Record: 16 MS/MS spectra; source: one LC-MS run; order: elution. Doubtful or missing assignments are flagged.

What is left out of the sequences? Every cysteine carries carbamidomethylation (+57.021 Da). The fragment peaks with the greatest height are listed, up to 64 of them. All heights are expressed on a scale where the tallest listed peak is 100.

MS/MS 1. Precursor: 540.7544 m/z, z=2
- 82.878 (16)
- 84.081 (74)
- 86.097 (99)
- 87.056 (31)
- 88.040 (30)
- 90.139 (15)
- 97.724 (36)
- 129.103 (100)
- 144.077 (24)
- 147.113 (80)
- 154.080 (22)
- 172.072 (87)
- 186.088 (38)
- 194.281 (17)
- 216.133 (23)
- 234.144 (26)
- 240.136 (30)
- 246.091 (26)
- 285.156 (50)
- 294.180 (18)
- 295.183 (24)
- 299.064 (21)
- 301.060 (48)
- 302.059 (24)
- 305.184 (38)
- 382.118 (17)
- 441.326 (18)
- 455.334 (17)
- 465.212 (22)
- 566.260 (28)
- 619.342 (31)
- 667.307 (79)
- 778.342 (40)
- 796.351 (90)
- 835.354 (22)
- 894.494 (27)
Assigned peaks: 147.11 is y1, 234.14 is y2, 305.18 is y3, 465.21 is y4, 566.26 is y5, 667.31 is y6, 796.35 is y7, 172.07 is b2, 285.16 is b3, 129.10 is y1-H2O, 216.13 is y2-H2O, 778.34 is y7-H2O, 87.06 is a1, 144.08 is a2, 84.08 is imm. K-NH3, 86.10 is imm. L/I
Leading candidate: NGLETTCASK
Conf.: 0.99
Error: +2.3 ppm | Cleavages seen: 8 of 9 | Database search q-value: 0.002 | Observed mass: 1079.494 Da | Termini: one end was not made by the enzyme

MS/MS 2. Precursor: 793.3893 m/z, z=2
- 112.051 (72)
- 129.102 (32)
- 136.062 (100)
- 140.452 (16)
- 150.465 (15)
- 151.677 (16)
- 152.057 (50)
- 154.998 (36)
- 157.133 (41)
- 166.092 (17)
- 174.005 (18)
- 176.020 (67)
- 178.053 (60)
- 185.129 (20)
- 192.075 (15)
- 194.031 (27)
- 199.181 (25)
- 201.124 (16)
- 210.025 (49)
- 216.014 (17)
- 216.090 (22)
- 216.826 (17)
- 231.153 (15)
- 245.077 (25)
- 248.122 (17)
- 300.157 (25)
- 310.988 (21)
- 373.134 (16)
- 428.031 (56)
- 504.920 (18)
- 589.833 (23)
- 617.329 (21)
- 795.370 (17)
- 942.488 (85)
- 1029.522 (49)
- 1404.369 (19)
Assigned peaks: 617.33 is y6, 942.49 is y9, 1029.52 is y10, 185.13 is b2, 300.16 is b3, 129.10 is y1-H2O, 157.13 is a2, 373.13 is internal DEQ
Leading candidate: AIDEQSPDIAQGVDK
Conf.: 0.90
Error: +0.6 ppm | Cleavages seen: 5 of 14 | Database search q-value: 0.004 | Observed mass: 1584.764 Da | Termini: one end was not made by the enzyme

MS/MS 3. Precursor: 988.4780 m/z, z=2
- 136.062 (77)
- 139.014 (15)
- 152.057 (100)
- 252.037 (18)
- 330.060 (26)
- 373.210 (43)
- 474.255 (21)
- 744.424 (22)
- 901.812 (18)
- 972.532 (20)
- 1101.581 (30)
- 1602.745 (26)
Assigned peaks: 373.21 is y3, 474.26 is y4, 744.42 is y7, 972.53 is y9, 1101.58 is y10, 1602.75 is b16
Leading candidate: ASEEGGTEIEEVAAKTPEK at M+1
Conf.: 0.90
Cleavages seen: 5 of 18 | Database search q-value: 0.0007 | Observed mass: 1974.941 Da (M+1 peak)

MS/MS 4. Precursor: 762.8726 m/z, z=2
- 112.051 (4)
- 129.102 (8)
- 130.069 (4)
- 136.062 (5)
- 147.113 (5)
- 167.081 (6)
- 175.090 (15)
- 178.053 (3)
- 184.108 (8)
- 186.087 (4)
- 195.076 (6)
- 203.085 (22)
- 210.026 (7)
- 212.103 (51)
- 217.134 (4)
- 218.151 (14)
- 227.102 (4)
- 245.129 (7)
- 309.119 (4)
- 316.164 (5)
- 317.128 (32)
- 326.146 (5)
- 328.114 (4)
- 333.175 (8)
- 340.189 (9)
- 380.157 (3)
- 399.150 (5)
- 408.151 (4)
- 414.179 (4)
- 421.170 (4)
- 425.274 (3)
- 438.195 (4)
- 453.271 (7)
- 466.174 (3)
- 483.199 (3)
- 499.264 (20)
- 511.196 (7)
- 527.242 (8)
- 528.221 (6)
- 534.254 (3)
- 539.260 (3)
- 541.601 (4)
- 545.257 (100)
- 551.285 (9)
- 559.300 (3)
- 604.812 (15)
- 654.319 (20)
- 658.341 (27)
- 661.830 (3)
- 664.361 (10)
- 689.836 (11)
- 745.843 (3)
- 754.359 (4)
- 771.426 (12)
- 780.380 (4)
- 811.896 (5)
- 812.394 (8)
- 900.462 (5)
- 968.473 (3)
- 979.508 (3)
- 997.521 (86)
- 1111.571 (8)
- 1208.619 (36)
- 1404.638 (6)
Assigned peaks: 147.11 is y1, 218.15 is y2, 333.18 is y3, 545.26 is y5, 658.34 is y6, 771.43 is y7, 900.46 is y8, 997.52 is y9, 499.26 is y9^2+, 1111.57 is y10, 1208.62 is y11, 604.81 is y11^2+, 661.83 is y12^2+, 203.09 is b2, 317.13 is b3, 414.18 is b4, 528.22 is b5, 129.10 is y1-H2O, 527.24 is y5-H2O, 979.51 is y9-H2O, 511.20 is b5-NH3, 175.09 is a2, 754.36 is prec-NH3^2+, 184.11 is internal NP-CO, 186.09 is internal AN, 212.10 is internal NP, 227.10 is internal PE, 326.15 is internal NPN, 328.11 is internal PDD, 340.19 is internal PEI, 399.15 is internal PDDA, 438.20 is internal PNPE, 453.27 is internal PEII, 551.29 is internal PNPEI
Leading candidate: MANPNPEIIPDDAK
Conf.: 0.99
Error: +1.1 ppm | Cleavages seen: 11 of 13 | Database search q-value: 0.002 | Observed mass: 1523.731 Da | Termini: one end was not made by the enzyme

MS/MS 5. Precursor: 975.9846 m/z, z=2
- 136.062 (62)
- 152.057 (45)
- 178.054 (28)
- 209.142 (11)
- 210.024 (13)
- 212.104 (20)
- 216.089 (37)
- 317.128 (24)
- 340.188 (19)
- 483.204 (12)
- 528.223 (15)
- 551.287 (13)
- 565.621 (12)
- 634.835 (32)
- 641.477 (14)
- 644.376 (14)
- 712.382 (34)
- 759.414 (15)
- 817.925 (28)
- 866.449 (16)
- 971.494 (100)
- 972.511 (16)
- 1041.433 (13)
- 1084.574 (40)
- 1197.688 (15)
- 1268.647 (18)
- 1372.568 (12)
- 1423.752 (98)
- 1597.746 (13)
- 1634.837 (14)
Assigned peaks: 644.38 is y7, 759.41 is y8, 971.49 is y10, 1084.57 is y11, 1423.75 is y14, 712.38 is y14^2+, 1634.84 is y16, 817.93 is y16^2+, 317.13 is b3, 528.22 is b5, 866.45 is y17-NH3^2+, 212.10 is internal NP, 340.19 is internal PEI
Leading candidate: MANPNPEIIPDDAKAAGAR
Conf.: 0.90
Error: -4.2 ppm | Cleavages seen: 6 of 18 | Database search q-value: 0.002 | Observed mass: 1949.955 Da | Termini: one end was not made by the enzyme

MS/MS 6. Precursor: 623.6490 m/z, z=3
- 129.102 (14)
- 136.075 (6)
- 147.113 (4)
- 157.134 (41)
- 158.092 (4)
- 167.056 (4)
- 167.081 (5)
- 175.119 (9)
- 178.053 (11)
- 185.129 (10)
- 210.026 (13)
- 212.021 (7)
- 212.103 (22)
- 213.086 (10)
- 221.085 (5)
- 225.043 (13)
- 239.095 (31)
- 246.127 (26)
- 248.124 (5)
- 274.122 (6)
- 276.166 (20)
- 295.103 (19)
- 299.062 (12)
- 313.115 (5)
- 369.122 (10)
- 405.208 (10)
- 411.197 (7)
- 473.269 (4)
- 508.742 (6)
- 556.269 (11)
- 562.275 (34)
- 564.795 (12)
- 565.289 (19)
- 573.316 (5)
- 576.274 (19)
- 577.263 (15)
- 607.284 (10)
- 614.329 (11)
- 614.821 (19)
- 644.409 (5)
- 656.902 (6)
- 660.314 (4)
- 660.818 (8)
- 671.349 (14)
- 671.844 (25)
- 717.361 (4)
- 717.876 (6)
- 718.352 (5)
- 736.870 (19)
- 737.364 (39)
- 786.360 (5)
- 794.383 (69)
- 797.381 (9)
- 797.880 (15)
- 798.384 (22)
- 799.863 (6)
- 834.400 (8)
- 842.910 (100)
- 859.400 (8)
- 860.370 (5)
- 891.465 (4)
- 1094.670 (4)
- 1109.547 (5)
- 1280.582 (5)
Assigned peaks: 175.12 is y1, 276.17 is y2, 405.21 is y3, 577.26 is y5, 860.37 is y8, 508.74 is y9^2+, 565.29 is y10^2+, 614.82 is y11^2+, 671.84 is y12^2+, 737.36 is y13^2+, 794.38 is y14^2+, 842.91 is y15^2+, 562.28 is y15^3+, 185.13 is b2, 797.38 is b15^2+, 158.09 is y1-NH3, 556.27 is y10-H2O^2+, 834.40 is y15-NH3^2+, 157.13 is a2, 212.10 is internal PN, 797.88 is b15^2+ M+1, 798.38 is b15^2+ M+2
Leading candidate: AIPNMNVIRPADGN(deam)ETR
Conf.: 0.55
Runners-up: AIPN(deam)MNVIRPADGNETR, probability 0.25; AIPNMN(deam)VIRPADGNETR, probability 0.10
Observed mass: 1867.925 Da

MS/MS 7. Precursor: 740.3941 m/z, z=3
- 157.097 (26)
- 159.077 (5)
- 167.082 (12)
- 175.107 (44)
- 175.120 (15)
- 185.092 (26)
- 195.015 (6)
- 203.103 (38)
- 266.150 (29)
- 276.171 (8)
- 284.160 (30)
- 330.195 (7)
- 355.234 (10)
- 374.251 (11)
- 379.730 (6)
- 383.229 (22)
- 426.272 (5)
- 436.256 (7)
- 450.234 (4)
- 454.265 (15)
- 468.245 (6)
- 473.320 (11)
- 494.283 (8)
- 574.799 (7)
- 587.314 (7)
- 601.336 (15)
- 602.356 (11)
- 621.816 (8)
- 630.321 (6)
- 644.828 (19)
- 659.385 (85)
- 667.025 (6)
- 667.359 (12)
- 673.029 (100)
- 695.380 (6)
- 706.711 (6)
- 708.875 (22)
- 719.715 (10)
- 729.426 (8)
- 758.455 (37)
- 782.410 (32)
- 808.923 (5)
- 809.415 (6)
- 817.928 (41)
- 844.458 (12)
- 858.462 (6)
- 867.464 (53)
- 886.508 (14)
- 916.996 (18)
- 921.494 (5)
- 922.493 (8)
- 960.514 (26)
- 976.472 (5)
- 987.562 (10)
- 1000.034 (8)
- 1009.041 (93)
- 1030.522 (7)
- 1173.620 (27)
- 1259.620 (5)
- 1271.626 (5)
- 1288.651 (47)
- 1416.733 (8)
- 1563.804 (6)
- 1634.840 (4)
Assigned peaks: 175.12 is y1, 374.25 is y3, 473.32 is y4, 602.36 is y5, 659.39 is y6, 330.20 is y6^2+, 758.46 is y7, 379.73 is y7^2+, 886.51 is y8, 987.56 is y9, 494.28 is y9^2+, 1173.62 is y11, 587.31 is y11^2+, 1288.65 is y12, 644.83 is y12^2+, 1416.73 is y13, 708.88 is y13^2+, 1563.80 is y14, 782.41 is y14^2+, 1634.84 is y15, 817.93 is y15^2+, 867.46 is y16^2+, 917.00 is y17^2+, 960.51 is y18^2+, 1009.04 is y19^2+, 673.03 is y19^3+, 706.71 is y20^3+, 203.10 is b2, 809.42 is b16^2+, 1271.63 is y12-NH3, 808.92 is y15-H2O^2+, 858.46 is y16-H2O^2+, 1000.03 is y19-H2O^2+, 185.09 is b2-H2O, 468.25 is b5-H2O, 175.11 is a2, 157.10 is internal VG, 266.15 is internal PSV-H2O, 276.17 is internal FK, 284.16 is internal PSV, 383.23 is internal PSVV, 454.27 is internal PSVVA, 601.34 is internal PSVVAF
Leading candidate: TTPSVVAFKN(deam)GETQVGEVAKR
Conf.: 0.99
Error: +0.5 ppm | Cleavages seen: 18 of 20 | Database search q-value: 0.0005 | Observed mass: 2218.160 Da

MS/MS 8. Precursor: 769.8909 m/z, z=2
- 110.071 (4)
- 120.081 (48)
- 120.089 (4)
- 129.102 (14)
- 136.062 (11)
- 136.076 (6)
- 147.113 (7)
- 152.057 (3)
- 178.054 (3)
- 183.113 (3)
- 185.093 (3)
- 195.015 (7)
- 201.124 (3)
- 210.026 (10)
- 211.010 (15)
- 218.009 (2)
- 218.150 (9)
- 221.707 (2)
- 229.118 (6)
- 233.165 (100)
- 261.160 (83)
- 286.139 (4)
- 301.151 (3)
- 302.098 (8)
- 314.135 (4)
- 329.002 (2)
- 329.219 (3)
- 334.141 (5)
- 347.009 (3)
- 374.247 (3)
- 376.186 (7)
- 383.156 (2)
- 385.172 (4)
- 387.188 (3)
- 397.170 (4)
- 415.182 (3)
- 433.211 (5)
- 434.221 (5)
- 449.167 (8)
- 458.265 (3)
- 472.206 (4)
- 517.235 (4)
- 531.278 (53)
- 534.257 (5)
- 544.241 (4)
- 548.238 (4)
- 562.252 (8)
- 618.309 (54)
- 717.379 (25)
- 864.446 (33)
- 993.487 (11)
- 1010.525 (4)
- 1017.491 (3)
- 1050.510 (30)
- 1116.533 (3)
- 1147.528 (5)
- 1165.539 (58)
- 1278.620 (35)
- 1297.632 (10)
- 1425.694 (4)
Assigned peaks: 147.11 is y1, 218.15 is y2, 434.22 is y4, 531.28 is y5, 618.31 is y6, 717.38 is y7, 864.45 is y8, 993.49 is y9, 1050.51 is y10, 1165.54 is y11, 1278.62 is y12, 1425.69 is y13, 261.16 is b2, 374.25 is b3, 129.10 is y1-H2O, 201.12 is y2-NH3, 1147.53 is y11-H2O, 233.17 is a2, 185.09 is internal SP, 229.12 is internal LN(deam), 286.14 is internal LN(deam)G, 302.10 is internal N(deam)GE, 314.14 is internal PSE, 334.14 is internal GEF, 376.19 is internal FLN(deam), 385.17 is internal PSEA, 415.18 is internal LN(deam)GE, 433.21 is internal FLN(deam)G, 449.17 is internal N(deam)GEF, 120.08 is imm. F
Leading candidate: IFLN(deam)GEFVSPSEAK
Conf.: 0.99
Error: +0.5 ppm | Cleavages seen: 12 of 13 | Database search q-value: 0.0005 | Observed mass: 1537.767 Da

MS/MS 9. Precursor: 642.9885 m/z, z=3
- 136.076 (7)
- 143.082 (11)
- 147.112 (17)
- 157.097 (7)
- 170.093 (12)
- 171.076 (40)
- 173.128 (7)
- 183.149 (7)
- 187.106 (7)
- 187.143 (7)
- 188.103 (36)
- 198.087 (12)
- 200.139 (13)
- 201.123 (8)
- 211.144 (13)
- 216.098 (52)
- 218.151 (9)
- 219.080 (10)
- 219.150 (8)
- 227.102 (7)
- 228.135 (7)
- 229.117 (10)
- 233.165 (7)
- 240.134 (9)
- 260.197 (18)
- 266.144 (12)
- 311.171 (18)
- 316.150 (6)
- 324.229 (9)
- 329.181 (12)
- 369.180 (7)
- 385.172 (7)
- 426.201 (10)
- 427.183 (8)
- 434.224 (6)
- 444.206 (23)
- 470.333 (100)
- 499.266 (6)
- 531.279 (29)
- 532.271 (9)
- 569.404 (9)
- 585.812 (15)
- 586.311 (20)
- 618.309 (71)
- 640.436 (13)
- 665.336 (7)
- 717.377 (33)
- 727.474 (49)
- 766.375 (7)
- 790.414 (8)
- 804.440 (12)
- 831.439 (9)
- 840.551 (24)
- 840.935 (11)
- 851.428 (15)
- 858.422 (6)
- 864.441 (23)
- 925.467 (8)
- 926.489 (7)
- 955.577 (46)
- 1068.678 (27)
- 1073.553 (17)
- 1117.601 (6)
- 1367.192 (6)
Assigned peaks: 147.11 is y1, 218.15 is y2, 434.22 is y4, 531.28 is y5, 266.14 is y5^2+, 618.31 is y6, 717.38 is y7, 864.44 is y8, 200.14 is y2-H2O, 201.12 is y2-NH3, 329.18 is y3-H2O, 385.17 is internal PSEA
Leading candidate: MEKIFLN(deam)GEFVSPSEAK
Conf.: 0.90
Error: -0.4 ppm | Cleavages seen: 7 of 16 | Observed mass: 1925.944 Da

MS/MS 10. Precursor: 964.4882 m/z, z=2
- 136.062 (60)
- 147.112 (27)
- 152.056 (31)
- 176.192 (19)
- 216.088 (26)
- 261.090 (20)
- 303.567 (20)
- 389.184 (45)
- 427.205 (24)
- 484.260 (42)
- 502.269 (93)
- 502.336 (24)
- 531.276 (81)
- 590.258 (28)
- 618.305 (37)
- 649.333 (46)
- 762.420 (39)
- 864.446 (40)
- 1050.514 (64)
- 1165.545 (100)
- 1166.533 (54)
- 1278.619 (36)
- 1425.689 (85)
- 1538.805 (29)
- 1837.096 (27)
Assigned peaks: 147.11 is y1, 531.28 is y5, 618.31 is y6, 864.45 is y8, 1050.51 is y10, 1165.55 is y11, 1278.62 is y12, 1425.69 is y13, 261.09 is b2, 389.18 is b3, 502.27 is b4, 649.33 is b5, 762.42 is b6, 484.26 is b4-H2O, 502.34 is internal KIFL
Leading candidate: MEKIFLN(deam)GEFVSPSEAK at M+1
Conf.: 0.90
Cleavages seen: 10 of 16 | Observed mass: 1926.962 Da (M+1 peak)

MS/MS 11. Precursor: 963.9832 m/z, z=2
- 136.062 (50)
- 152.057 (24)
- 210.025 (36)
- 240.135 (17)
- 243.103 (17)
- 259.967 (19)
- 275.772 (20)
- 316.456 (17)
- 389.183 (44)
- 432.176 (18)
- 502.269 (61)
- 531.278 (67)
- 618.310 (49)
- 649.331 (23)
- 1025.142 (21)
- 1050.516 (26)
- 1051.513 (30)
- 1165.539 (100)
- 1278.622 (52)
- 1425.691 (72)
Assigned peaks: 531.28 is y5, 618.31 is y6, 1050.52 is y10, 1165.54 is y11, 1278.62 is y12, 1425.69 is y13, 389.18 is b3, 502.27 is b4, 1051.51 is y10 M+1
Leading candidate: MEKIFLN(deam)GEFVSPSEAK
Conf.: 0.85
Error: +3.8 ppm | Cleavages seen: 7 of 16 | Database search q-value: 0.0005 | Observed mass: 1925.952 Da

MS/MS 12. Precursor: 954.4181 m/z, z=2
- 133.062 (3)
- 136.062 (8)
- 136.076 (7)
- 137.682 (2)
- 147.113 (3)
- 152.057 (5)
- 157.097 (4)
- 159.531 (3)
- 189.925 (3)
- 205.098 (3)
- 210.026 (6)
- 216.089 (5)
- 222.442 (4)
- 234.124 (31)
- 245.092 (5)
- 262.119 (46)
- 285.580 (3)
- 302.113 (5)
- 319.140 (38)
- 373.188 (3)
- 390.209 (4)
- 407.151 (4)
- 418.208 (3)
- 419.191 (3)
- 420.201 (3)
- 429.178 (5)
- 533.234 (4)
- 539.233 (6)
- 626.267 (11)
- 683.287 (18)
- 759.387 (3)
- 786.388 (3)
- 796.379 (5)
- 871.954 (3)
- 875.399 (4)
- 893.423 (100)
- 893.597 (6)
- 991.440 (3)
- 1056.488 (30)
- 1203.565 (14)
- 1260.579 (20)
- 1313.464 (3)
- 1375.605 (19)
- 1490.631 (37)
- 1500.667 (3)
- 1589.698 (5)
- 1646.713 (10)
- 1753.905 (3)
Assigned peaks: 147.11 is y1, 539.23 is y4, 626.27 is y5, 683.29 is y6, 796.38 is y7, 893.42 is y8, 1056.49 is y9, 1203.57 is y10, 1260.58 is y11, 1375.61 is y12, 1490.63 is y13, 1589.70 is y14, 1646.71 is y15, 262.12 is b2, 319.14 is b3, 418.21 is b4, 533.23 is b5, 245.09 is b2-NH3, 302.11 is b3-NH3, 234.12 is a2, 157.10 is internal GV, 205.10 is internal FG, 419.19 is internal FGVD, 136.08 is imm. Y
Leading candidate: NFGVDN(deam)GFYPLGSCTMK
Conf.: 0.99
Error: -0.7 ppm | Cleavages seen: 13 of 16 | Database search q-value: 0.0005 | Observed mass: 1906.822 Da

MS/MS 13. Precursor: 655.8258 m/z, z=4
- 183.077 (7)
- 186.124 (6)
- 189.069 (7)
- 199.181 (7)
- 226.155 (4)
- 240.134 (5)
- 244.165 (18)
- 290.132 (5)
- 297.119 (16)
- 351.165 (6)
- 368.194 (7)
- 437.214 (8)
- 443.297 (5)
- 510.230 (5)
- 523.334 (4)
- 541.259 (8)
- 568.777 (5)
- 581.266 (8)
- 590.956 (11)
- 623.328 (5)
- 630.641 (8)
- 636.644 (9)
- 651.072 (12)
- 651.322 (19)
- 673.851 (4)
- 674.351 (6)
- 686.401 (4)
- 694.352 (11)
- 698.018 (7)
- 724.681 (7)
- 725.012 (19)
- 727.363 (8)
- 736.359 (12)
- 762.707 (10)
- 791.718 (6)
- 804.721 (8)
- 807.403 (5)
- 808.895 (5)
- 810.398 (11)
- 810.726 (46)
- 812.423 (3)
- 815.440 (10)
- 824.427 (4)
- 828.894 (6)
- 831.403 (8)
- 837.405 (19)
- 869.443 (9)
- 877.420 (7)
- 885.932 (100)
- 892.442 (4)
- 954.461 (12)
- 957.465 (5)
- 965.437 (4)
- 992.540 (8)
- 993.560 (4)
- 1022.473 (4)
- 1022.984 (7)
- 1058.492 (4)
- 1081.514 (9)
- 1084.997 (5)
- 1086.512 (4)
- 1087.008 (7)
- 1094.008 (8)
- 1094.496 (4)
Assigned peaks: 568.78 is y9^2+, 727.36 is y12^2+, 808.90 is y13^2+, 837.41 is y14^2+, 885.93 is y15^2+, 590.96 is y15^3+, 954.46 is y16^2+, 636.64 is y16^3+, 698.02 is y18^3+, 736.36 is y19^3+, 807.40 is y21^3+, 828.89 is y14-NH3^2+, 877.42 is y15-NH3^2+, 183.08 is b2-NH3, 297.12 is b3-NH3, 510.23 is b5-H2O, 581.27 is b6-H2O, 694.35 is b7-H2O, 651.07 is prec-H2O^4+, 651.32 is prec-NH3^4+, 437.21 is internal DAIH
Leading candidate: QANVDAIHPGYGFLSENEQFARR at M+1
Conf.: 0.90
Cleavages seen: 9 of 22 | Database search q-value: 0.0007 | Observed mass: 2619.274 Da (M+1 peak)

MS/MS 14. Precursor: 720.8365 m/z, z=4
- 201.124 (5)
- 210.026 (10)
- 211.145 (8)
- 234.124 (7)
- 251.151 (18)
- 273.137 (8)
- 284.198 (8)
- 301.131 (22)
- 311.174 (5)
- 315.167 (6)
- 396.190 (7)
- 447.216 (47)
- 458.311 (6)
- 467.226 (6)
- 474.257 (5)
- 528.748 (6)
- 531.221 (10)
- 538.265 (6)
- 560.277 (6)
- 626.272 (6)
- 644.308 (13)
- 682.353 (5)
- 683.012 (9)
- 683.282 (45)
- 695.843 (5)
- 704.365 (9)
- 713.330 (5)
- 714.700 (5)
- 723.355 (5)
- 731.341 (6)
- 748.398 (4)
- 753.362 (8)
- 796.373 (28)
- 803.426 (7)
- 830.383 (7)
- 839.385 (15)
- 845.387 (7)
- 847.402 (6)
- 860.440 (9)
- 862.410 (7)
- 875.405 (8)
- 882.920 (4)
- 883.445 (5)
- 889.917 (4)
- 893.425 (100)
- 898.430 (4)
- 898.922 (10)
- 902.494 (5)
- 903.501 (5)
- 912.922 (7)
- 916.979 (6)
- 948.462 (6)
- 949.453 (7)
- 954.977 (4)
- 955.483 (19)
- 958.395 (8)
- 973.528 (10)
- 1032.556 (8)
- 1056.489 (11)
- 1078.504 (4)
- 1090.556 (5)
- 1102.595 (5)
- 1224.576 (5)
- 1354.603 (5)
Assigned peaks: 626.27 is y5, 683.28 is y6, 796.37 is y7, 893.43 is y8, 447.22 is y8^2+, 1056.49 is y9, 528.75 is y9^2+, 301.13 is b2, 531.22 is b4, 644.31 is b5, 731.34 is b6, 845.39 is b7, 695.84 is b12^2+, 753.36 is b13^2+, 839.39 is b15^2+, 912.92 is b16^2+, 875.41 is y8-H2O, 713.33 is b6-H2O, 830.38 is b15-H2O^2+, 273.14 is a2, 201.12 is internal LS, 211.15 is internal PL, 315.17 is internal LSN
Leading candidate: HYTELSNKNFGVDN(deam)GFYPLGSCTMK
Conf.: 0.65
Runners-up: HYTELSNKNFGVDNGFYPLGSCTMK at M+1, probability 0.20
Observed mass: 2879.317 Da

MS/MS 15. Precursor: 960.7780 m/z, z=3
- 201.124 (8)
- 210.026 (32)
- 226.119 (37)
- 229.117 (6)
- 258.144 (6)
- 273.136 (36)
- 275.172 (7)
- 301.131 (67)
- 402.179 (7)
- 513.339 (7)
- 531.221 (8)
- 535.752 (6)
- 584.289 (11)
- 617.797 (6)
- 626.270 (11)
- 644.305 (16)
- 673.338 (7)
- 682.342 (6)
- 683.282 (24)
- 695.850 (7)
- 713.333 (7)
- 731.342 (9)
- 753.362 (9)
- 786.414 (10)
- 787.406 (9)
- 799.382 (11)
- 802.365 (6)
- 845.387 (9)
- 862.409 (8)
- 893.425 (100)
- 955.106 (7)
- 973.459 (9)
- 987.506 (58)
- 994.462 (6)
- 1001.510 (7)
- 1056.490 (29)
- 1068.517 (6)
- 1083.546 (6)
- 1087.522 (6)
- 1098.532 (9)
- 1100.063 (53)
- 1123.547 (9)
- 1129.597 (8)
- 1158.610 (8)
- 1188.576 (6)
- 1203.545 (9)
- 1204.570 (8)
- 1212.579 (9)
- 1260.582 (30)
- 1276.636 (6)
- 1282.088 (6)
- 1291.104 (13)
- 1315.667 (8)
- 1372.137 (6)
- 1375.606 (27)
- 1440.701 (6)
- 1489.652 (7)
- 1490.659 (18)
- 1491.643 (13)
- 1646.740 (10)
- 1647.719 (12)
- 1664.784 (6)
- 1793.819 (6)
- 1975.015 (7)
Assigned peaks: 626.27 is y5, 683.28 is y6, 893.43 is y8, 1056.49 is y9, 1203.55 is y10, 1260.58 is y11, 1375.61 is y12, 1490.66 is y13, 1646.74 is y15, 1793.82 is y16, 1372.14 is y24^2+, 301.13 is b2, 402.18 is b3, 531.22 is b4, 644.31 is b5, 731.34 is b6, 845.39 is b7, 973.46 is b8, 1087.52 is b9, 617.80 is b10^2+, 695.85 is b12^2+, 753.36 is b13^2+, 994.46 is b17^2+, 1282.09 is y23-NH3^2+, 713.33 is b6-H2O, 535.75 is b9-NH3^2+, 802.37 is b14-NH3^2+, 273.14 is a2, 955.11 is prec-NH3^3+, 201.12 is internal LS, 258.14 is internal LGS
Leading candidate: HYTELSNKNFGVDN(deam)GFYPLGSCTMK
Conf.: 0.85
Runners-up: HYTELSNKNFGVDNGFYPLGSCTMK at M+1, probability 0.05
Error: +7.9 ppm | Cleavages seen: 18 of 24 | Observed mass: 2879.312 Da

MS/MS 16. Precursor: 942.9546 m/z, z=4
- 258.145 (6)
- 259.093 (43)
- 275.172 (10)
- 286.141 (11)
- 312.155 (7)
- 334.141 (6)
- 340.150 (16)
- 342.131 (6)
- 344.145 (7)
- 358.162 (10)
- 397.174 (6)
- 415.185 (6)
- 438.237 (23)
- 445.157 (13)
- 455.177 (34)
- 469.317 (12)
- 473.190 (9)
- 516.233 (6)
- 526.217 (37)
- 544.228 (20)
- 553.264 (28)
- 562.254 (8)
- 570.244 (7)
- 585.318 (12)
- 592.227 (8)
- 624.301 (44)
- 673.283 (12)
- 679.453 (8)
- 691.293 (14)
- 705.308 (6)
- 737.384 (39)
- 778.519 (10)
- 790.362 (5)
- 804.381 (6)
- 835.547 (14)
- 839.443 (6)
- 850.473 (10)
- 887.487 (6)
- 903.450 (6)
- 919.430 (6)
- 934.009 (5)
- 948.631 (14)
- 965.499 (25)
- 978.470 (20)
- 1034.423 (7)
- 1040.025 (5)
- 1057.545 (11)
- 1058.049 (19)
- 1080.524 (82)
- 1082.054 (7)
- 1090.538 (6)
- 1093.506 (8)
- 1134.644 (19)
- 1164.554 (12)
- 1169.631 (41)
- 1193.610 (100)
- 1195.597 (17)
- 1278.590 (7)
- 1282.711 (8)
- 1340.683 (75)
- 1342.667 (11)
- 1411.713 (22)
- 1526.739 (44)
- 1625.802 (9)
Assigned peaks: 978.47 is y8, 1093.51 is y9, 1164.55 is y10, 1278.59 is y11, 1040.03 is b21^2+, 1090.54 is b22^2+, 1082.05 is b22-NH3^2+
Leading candidate: AKNVADQIGATTHVGNVLSSDTFYNADPTFNDAWK at M+1
Conf.: 0.50
Observed mass: 3767.789 Da (M+1 peak)

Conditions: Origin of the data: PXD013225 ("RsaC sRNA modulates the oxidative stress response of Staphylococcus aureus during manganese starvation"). Biological source: Staphylococcus aureus. Cytoplasmic protein extracts from cells grown 6 h, trypsin digestion, label-free spectral count nanoLC-MS/MS (TripleTOF 5600 or Q Exactive), in triplicate. Sample details: material: cytoplasmic proteins; method: label-free nanoLC-MS/MS. The digesting enzyme was trypsin.